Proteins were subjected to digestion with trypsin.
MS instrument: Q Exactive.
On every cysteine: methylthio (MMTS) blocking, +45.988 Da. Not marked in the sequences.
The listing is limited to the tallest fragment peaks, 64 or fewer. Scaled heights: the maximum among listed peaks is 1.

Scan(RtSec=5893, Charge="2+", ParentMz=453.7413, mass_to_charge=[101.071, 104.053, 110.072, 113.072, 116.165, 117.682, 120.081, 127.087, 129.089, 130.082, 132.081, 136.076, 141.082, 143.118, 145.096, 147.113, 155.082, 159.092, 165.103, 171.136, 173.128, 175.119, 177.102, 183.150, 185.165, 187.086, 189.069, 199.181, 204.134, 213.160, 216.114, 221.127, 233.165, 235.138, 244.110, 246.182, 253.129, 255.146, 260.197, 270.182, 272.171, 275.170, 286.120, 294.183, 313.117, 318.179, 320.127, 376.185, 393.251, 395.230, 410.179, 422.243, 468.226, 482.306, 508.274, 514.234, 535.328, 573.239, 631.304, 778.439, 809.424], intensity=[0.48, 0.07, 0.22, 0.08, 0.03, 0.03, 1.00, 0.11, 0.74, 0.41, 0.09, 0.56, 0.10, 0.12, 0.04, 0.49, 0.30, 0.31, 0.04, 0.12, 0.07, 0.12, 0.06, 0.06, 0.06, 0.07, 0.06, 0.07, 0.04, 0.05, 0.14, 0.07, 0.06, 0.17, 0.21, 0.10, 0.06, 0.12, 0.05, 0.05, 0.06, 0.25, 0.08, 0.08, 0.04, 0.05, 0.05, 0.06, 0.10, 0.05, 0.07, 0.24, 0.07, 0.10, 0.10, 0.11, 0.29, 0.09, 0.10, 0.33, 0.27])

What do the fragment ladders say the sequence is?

The 2+ precursor ion, m/z 453.7413, has neutral mass 905.468 Da.

Series: y; read from: C-terminus; start: water plus a proton (19.018):
y1 147.113: +128.095 = K
y2 246.182: +99.069 = V
y3 393.251: +147.069 = F
y4 508.274: +115.023 = D
y(n) 809.424: +301.150 = a gap that this step does not resolve
The last y ion falls 97.05 short of MH+, which corresponds to P

b series, reading in from the N-terminus, initial value a proton (1.007):
b2 155.082: +154.075 = a gap that fits G + P (order open)
b3 286.120: +131.038 = M
b5 514.234: +228.114 = a gap that fits D + L/I, or E + V (order open)
Taking water and the last b ion from MH+ leaves 374.23 = a gap that this step does not resolve

Given the precursor mass, the b ion at 155.082 and the y ion at 809.424 break bonds that are 57.02 apart: G
Given the precursor mass, the b ion at 286.120 and the y ion at 508.274 break bonds that are 113.09 apart: L/I

Matched peptide: PGMLDFVK. Calculated mass: 905.468 Da. Note that the steps do not separate L from I.

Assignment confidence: 0.99
Fragment annotation: 104.053 = immonium M, 120.081 = immonium F, 127.087 = a2, 147.113 = y1, 155.082 = b2, 246.182 = y2, 286.120 = b3, 376.185 = internal-LDF, 393.251 = y3, 508.274 = y4, 514.234 = b5, 809.424 = y7